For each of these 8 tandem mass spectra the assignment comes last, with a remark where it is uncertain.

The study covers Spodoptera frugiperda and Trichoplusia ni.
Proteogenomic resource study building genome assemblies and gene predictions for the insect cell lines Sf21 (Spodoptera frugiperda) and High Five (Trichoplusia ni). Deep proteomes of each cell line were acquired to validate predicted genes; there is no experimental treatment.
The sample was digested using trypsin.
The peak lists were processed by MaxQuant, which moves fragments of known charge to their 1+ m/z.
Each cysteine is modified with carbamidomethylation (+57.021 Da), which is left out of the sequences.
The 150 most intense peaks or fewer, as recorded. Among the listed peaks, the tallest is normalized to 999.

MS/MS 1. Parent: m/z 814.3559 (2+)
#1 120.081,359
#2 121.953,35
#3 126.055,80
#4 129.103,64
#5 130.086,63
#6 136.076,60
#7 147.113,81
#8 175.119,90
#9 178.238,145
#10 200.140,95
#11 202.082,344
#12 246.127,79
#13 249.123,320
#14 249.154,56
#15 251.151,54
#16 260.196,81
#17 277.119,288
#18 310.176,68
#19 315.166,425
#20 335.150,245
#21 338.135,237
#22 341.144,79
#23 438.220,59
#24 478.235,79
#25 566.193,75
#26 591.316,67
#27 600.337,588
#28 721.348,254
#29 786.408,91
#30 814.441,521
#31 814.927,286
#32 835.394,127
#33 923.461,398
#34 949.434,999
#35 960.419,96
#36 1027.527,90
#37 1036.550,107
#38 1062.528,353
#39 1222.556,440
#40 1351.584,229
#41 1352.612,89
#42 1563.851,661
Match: FEECINNCLLCR
Chance of being right: 0.99
Other contenders: none
Elemental formula: C66H106N20O22S3; Matched intensity: 42%; Source protein: Uncharacterized protein LOC113500759 (LOC113500759, A0A7E5W9U0)
Fragment ions: immonium F 120.081; y1 175.119; a2 249.123; b2 277.119; y2 335.150; b4 566.193; y5 721.348; y6 835.394; y7 949.434; y8 1062.528; y9 1222.556; y10 1351.584

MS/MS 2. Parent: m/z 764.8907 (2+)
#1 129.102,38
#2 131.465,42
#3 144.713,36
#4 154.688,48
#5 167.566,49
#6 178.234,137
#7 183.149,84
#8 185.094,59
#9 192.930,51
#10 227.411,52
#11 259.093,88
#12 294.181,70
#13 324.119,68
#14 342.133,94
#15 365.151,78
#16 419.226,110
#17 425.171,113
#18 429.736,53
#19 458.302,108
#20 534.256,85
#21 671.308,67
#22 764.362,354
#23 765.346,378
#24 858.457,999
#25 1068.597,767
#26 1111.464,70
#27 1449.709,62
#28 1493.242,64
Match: EETTPIPESSPTIK
Chance of being right: 0.90
Other contenders: none
Elemental formula: C66H109N15O26; Matched intensity: 52%; Source protein: Histone-lysine N-methyltransferase 2C-like (LOC113500809, A0A7E5W9Z4)
Fragment ions: y1-H2O 129.102; int SP 185.094; b2 259.093; b3-H2O 342.133; y8^2+ 429.736; y4 458.302; y8 858.457; y10 1068.597

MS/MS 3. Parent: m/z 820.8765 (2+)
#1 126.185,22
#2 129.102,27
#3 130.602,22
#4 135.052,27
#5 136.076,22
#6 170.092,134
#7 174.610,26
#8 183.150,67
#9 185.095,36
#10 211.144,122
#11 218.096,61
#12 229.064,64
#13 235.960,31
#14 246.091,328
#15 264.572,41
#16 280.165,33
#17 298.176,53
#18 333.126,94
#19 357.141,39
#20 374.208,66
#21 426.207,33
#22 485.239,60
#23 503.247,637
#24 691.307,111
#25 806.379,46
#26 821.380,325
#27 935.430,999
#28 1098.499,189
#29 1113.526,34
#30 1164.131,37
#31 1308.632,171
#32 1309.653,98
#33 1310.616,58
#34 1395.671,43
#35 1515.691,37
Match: NMSPLYPFGMPGSDK
Chance of being right: 0.90
Other contenders: none
Elemental formula: C73H109N17O22S2; Matched intensity: 76%; Source protein: Bromodomain adjacent to zinc finger domain protein 2B-like isoform X1 (LOC113504252, A0A7E5WPI5)
Fragment ions: y1-H2O 129.102; immonium Y 136.076; int PL-CO 183.150; int PL 211.144; a2 218.096; b2-NH3 229.064; b2 246.091; int SPL-H2O 280.165; int SPL 298.176; b3 333.126; int PGSD 357.141; int PLY 374.208; y5-H2O 485.239; y5 503.247; y7 691.307; y9 935.430; y10 1098.499; y12 1308.632; y13 1395.671

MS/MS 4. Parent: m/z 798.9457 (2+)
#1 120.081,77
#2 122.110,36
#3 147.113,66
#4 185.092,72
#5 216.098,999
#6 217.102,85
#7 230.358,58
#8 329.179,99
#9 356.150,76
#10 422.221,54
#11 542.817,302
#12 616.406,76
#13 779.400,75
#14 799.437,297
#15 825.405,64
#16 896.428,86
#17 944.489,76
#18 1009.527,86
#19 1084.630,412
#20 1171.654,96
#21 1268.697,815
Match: TNLPSPEELTAAIIK
Chance of being right: 0.90
Other contenders: none
Elemental formula: C71H121N17O24; Matched intensity: 75%; Source protein: THUMP domain-containing protein 1 homolog (LOC113502488, A0A7E5WHP1)
Fragment ions: y1 147.113; int PS 185.092; b2 216.098; b2 isotope 217.102; b3 329.179; y10^2+ 542.817; y6 616.406; y10 1084.630; y11 1171.654; y12 1268.697

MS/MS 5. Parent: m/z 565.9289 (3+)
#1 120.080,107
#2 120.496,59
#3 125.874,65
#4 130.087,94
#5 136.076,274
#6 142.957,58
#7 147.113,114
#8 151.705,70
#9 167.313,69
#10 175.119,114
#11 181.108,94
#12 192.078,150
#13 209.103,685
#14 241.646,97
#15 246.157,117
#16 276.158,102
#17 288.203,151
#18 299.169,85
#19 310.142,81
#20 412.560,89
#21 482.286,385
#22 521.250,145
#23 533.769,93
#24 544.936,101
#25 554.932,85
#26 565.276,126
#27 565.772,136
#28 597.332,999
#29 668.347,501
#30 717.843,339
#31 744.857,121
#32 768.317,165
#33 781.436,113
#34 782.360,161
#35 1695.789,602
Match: AHEDLSDM[+15.9949]LADHVAR
Chance of being right: 0.99
Other contenders: none
Elemental formula: C69H110N22O26S; Matched intensity: 43%
Fragment ions: y1 175.119; a2 181.108; b2 209.103; y4^2+ 241.646; y2 246.157; y4 482.286; y6 668.347; b7 768.317; y7 781.436; precursor 1695.789

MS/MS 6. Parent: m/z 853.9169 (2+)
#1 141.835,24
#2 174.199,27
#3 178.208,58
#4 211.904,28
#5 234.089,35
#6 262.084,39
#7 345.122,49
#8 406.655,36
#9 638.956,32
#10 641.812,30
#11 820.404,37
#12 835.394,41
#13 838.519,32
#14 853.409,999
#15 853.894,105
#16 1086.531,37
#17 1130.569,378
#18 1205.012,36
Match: CTTITPGGVASSTPTEK
Chance of being right: 0.60
Other contenders: none
Fragment ions: a2 234.089; b2 262.084; b3-H2O 345.122; y8 820.404; y12 1130.569

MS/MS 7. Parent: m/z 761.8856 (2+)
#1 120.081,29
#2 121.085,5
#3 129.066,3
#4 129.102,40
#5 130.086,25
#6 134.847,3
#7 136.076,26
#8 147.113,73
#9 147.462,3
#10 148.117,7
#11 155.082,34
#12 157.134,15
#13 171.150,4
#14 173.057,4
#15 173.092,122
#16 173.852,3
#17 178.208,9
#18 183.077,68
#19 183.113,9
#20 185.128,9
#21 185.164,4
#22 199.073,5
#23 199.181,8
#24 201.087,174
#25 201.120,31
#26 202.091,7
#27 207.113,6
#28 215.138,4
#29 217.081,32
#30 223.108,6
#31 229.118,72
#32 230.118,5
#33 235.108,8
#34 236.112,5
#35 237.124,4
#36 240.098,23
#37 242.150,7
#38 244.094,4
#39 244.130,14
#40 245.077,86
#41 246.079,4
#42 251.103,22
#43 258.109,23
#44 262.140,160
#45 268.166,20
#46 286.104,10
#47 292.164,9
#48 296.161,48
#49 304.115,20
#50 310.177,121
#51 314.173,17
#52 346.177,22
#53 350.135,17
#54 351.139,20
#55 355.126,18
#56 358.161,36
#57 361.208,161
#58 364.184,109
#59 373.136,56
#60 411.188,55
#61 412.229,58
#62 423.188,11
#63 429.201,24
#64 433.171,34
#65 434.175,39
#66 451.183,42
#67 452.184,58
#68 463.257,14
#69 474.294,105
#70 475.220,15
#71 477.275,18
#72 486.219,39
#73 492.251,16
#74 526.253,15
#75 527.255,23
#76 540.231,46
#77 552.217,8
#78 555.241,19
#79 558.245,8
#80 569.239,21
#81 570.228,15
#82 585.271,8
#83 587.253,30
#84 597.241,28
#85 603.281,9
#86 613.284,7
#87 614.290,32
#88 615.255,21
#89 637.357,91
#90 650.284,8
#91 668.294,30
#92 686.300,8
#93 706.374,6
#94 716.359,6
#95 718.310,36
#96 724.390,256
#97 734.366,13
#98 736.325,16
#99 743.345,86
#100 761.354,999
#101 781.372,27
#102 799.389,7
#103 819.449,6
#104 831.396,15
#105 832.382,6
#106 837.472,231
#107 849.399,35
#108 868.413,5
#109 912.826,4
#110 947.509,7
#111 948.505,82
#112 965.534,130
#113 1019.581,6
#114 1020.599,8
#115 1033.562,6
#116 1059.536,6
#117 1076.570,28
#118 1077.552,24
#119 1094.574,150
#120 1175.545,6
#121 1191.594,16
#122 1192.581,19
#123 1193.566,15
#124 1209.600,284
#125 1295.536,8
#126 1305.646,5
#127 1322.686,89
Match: EALDEQLSYIVDK
Chance of being right: 0.99
Other contenders: none
Elemental formula: C67H107N15O25; Matched intensity: 57%; Source protein: Helicase domino (LOC113504683, A0A7E5WQ72)
Fragment ions: y1-H2O 129.102; y1-NH3 130.086; immonium Y 136.076; y1 147.113; y1 isotope 148.117; int AL-CO 157.134; a2 173.092; b2-H2O 183.077; int AL 185.128; b2 201.087; b2 isotope 202.091; int DE-CO 217.081; int SY-CO 223.108; int LD 229.118; int EQ-H2O 240.098; int QL 242.150; y2-H2O 244.130; int DE 245.077; int DE isotope 246.079; int SY 251.103; int EQ 258.109; y2 262.140; b3-H2O 296.161; b3 314.173; int DEQ-H2O 355.126; int LDE 358.161; y3 361.208; int DEQ 373.136; b4-H2O 411.188; b4 429.201; int SYIV 463.257; y4 474.294; int LSYI 477.275; int LDEQ 486.219; b5-H2O 540.231; b5 558.245; y5 637.357; b6-H2O 668.294; b6 686.300; y6-H2O 706.374; y6 724.390; b7-H2O 781.372; b7 799.389; y7 837.472; b8-H2O 868.413; y8-NH3 948.505; y8 965.534; y9-H2O 1076.570; y9-NH3 1077.552; y9 1094.574; y10-H2O 1191.594; y10-NH3 1192.581; y10 1209.600; y11 1322.686

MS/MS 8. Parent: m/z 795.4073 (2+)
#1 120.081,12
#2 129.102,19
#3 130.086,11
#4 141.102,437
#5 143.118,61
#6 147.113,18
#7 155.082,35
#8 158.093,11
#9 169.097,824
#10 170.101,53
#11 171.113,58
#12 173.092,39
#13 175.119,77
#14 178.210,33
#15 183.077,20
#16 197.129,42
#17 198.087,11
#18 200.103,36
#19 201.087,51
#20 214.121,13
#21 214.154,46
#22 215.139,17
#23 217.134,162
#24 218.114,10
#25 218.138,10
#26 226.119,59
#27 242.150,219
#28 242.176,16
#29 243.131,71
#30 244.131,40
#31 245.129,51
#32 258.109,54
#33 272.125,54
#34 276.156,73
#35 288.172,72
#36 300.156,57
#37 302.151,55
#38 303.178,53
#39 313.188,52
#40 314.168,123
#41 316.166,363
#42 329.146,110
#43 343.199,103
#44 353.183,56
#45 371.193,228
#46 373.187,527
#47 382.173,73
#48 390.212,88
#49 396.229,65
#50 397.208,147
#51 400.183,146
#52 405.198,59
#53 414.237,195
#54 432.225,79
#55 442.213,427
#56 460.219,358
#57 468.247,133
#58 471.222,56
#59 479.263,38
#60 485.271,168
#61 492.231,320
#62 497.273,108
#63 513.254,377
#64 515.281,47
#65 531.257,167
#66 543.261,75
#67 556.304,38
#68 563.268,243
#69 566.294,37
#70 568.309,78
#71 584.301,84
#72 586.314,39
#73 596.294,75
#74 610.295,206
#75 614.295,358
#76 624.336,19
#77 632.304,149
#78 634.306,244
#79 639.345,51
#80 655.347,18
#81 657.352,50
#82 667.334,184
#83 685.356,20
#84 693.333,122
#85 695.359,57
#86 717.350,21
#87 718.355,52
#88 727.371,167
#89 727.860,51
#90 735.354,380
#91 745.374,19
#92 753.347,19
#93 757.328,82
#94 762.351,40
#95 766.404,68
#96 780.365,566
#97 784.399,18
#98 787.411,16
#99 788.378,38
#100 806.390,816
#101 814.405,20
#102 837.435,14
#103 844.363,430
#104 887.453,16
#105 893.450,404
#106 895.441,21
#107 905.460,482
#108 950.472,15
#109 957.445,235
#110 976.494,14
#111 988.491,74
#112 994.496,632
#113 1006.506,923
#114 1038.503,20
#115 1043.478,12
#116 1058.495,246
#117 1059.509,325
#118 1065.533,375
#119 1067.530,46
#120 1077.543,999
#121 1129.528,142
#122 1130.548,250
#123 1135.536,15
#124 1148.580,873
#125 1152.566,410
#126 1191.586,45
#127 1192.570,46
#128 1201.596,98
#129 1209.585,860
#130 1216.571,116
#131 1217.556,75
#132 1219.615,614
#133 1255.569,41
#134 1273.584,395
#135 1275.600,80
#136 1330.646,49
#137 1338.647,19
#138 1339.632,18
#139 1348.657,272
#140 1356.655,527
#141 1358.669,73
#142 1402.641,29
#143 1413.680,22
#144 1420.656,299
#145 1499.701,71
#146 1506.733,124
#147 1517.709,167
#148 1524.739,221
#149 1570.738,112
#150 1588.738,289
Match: AGIEAAATVATAASEEK
Chance of being right: 0.99
Other contenders: none
Elemental formula: C66H112N18O27; Matched intensity: 32%; Source protein: Nucleolar protein 12-like (LOC113494859, A0A7E5VLF4)
Fragment ions: y1-H2O 129.102; y1-NH3 130.086; y1 147.113; int AAA 214.121; a3 214.154; int AAT-H2O 226.119; b3 242.150; int AAT 244.131; int EAA 272.125; y2 276.156; int GIE 300.156; a4 343.199; b4-H2O 353.183; b4 371.193; y3 405.198; y4 492.231; y5 563.268; b7-H2O 566.294; b7 584.301; y6 634.306; b8 685.356; y7 735.354; b9-H2O 766.404; y8-H2O 788.378; y8 806.390; y9-H2O 887.453; y9 905.460; y10-H2O 988.491; y10 1006.506; y11 1077.543; y12 1148.580; y13 1219.615; y14-H2O 1330.646; y14 1348.657